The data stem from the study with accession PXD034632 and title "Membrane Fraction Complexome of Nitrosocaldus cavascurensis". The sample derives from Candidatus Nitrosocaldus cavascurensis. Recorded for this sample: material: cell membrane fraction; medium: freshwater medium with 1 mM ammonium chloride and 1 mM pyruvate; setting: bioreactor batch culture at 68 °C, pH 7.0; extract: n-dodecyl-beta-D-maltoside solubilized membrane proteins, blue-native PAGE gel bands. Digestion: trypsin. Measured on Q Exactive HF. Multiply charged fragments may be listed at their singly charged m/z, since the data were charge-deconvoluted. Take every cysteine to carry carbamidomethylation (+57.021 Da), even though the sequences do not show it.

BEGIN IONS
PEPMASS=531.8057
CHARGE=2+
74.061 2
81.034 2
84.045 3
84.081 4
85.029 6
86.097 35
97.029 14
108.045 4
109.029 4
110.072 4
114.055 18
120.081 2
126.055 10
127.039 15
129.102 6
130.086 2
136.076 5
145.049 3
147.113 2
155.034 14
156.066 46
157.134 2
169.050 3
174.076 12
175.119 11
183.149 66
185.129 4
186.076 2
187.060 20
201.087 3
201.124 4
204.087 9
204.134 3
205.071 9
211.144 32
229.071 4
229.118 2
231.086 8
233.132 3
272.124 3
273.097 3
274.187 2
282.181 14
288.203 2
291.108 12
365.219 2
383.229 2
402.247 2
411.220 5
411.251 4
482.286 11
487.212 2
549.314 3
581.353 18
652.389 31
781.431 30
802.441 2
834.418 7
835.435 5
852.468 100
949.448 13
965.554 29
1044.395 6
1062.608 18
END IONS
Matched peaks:
  84.045 immonium E-H2O
  86.097 immonium L/I
  110.072 immonium H
  157.134 int. LA-CO
  175.119 y1
  183.149 a2
  185.129 int. LA
  201.087 int. AE
  211.144 b2
  272.124 int. AEA
  274.187 y2
  282.181 b3
  383.229 a4
  411.220 b4
  411.251 y3
  482.286 y4
  581.353 y5
  652.389 y6
  781.431 y7
  835.435 y8-NH3
  852.468 y8
  965.554 y9
  1062.608 p
Candidate sequences:
1. PLAEAVAHVR, 99%
Theoretical neutral mass: 1061.5982 Da | Precursor mass error: -1.3 ppm | Cleavages seen: 9 of 9 | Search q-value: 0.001 | Taxon: Candidatus Nitrosocaldus | Termini: one end was not made by the enzyme